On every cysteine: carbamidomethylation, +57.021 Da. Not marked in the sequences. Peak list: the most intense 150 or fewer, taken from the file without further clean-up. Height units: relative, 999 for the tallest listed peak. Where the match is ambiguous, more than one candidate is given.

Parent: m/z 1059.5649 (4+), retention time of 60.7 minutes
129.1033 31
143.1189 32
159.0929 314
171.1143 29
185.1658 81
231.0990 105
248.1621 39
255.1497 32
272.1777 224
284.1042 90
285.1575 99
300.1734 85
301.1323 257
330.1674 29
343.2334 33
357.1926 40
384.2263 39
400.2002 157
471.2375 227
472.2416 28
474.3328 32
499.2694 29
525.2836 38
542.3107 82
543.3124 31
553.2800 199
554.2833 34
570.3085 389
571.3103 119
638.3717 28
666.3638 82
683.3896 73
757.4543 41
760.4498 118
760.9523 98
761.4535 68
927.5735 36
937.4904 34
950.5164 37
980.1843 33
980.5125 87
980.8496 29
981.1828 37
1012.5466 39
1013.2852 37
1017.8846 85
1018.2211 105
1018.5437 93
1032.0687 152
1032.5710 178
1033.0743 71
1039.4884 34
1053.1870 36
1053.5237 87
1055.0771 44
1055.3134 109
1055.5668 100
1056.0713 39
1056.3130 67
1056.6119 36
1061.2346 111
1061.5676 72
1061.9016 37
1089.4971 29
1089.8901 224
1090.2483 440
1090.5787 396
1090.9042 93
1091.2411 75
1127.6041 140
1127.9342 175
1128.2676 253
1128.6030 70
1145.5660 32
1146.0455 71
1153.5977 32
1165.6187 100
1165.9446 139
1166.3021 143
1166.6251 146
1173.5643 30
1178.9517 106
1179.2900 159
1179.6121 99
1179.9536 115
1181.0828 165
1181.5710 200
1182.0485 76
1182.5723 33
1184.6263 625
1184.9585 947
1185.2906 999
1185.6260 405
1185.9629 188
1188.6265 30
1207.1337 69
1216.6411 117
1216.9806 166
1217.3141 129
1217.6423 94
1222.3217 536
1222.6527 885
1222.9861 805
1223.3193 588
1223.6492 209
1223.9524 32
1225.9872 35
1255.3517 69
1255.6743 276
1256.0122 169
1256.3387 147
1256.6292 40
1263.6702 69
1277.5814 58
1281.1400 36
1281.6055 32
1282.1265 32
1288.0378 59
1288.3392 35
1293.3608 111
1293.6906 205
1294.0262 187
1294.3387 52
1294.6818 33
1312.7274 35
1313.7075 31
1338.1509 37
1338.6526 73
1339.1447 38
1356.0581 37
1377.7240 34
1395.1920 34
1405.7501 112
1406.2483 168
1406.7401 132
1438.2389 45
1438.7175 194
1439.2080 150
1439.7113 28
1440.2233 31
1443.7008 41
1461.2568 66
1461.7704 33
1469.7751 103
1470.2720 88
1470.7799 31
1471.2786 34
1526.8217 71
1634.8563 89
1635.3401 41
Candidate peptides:
  AVWNVLGNLSEIQGEVLSFDGNRTDKNYIRLEELLTK with an M+1 precursor: 85%
  something unlisted: 15%
Molecular formula: C188H301N51O60
Intensity explained: 61%
Protein match: BAG family molecular chaperone regulator 5 (BAG5, Q9UL15)
Species: Homo sapiens
Observed mass: 4234.230 Da (M+1 peak)
Residues whose order the peaks leave open: A1-V2, L9-E11, G14-E15, V16-D20, G21-D25, K26-E33, T36-K37
Assignments:
248.1621,y2+
474.3328,y4+
760.4498,y12++
1032.0687,y17++
1312.7274,y22++
1405.7501,y24++
937.4904,y24+++
1469.7751,y25++
980.1843,y25+++
1017.8846,y26+++
1127.6041,y29+++
1165.6187,y30+++
1184.6263,y31+++
1222.3217,y32+++
1255.3517,y33+++
1293.3608,y34+++
171.1143,b2+
357.1926,b3+
471.2375,b4+
570.3085,b5+
683.3896,b6+
129.1033,y1-H2O+
343.2334,y3-H2O+
1461.2568,y25-NH3++
553.2800,b5-NH3+
666.3638,b6-NH3+
950.5164,b9-NH3+
143.1189,a2+
542.3107,a5+
1055.0771,p-NH3++++
285.1575,int. LGN
301.1323,int. WN
330.1674,int. LSE
384.2263,int. NVLG
400.2002,int. VWN
499.2694,int. VWNV
159.0929,imm. W
472.2416,b4+ iso1
543.3124,a5+ iso1
554.2833,b5-NH3+ iso1
571.3103,b5+ iso1
760.9523,y12++ iso1
761.4535,y12++ iso2
980.5125,y25+++ iso1
980.8496,y25+++ iso2
981.1828,y25+++ iso3
1018.2211,y26+++ iso1
1032.5710,y17++ iso1
1033.0743,y17++ iso2
1127.9342,y29+++ iso1
1128.2676,y29+++ iso2
1128.6030,y29+++ iso3
1165.9446,y30+++ iso1
1184.9585,y31+++ iso1
1185.2906,y31+++ iso2
1185.6260,y31+++ iso3
1222.6527,y32+++ iso1
1222.9861,y32+++ iso2
1223.3193,y32+++ iso3
1293.6906,y34+++ iso1
1294.0262,y34+++ iso2
1406.2483,y24++ iso1
1406.7401,y24++ iso2
1461.7704,y25-NH3++ iso1
1470.2720,y25++ iso1
1470.7799,y25++ iso2
1471.2786,y25++ iso3

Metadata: organism=Homo sapiens. For digestion, trypsin was used. The spectra were recorded with HCD fragmentation.